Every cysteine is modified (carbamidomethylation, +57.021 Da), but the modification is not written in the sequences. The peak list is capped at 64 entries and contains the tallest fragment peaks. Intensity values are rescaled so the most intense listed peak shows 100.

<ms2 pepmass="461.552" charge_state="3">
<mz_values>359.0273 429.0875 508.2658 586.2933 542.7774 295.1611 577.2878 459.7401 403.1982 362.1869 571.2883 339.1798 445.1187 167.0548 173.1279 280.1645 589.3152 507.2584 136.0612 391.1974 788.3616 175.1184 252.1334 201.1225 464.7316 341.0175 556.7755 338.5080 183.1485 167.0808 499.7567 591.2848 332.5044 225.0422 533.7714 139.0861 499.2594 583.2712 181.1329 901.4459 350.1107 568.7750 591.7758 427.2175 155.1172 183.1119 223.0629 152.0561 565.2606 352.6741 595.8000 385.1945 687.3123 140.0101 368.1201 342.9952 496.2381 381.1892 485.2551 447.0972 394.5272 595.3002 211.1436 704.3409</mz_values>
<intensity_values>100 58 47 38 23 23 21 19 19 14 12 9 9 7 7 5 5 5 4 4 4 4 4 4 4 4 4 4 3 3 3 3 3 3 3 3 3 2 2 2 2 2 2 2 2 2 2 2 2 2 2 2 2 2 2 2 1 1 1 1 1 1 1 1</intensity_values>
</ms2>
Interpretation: LSS[+79.9663]PLTDSGNRR
ID confidence: very high
PTMs: phosphorylation on S3
Chemical formula: C52H92N19O23P
Matched intensity: 43%
Cleavages seen: 7 of 11
Neutral mass: 1381.634 Da
Stretches of unproven order: L1-S2, S8-R11
Annotation: 175.1184 y1; 589.3152 y5; 295.1611 y5²⁺; 704.3409 y6; 352.6741 y6²⁺; 403.1982 y7²⁺; 459.7401 y8²⁺; 508.2658 y9²⁺; 339.1798 y9³⁺; 201.1225 b2; 368.1201 b3; 485.2551 y4-NH3; 687.3123 y6-NH3; 788.3616 y7-NH3; 901.4459 y8-NH3; 499.2594 y9-H2O²⁺; 499.7567 y9-NH3²⁺; 542.7774 y10-H3PO4²⁺; 586.2933 y11-H3PO4²⁺; 183.1119 b2-H2O; 350.1107 b3-H2O; 173.1279 a2; 183.1485 PL-CO internal; 211.1436 PL internal; 427.2175 PLTD internal

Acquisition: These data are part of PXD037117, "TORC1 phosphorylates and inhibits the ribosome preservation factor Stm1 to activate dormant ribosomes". The study's record names Saccharomyces cerevisiae and Homo sapiens. Recorded for this sample: extract: phosphopeptides (Fe(III)-IMAC enrichment). Mass spectrometer used: Orbitrap Fusion Lumos.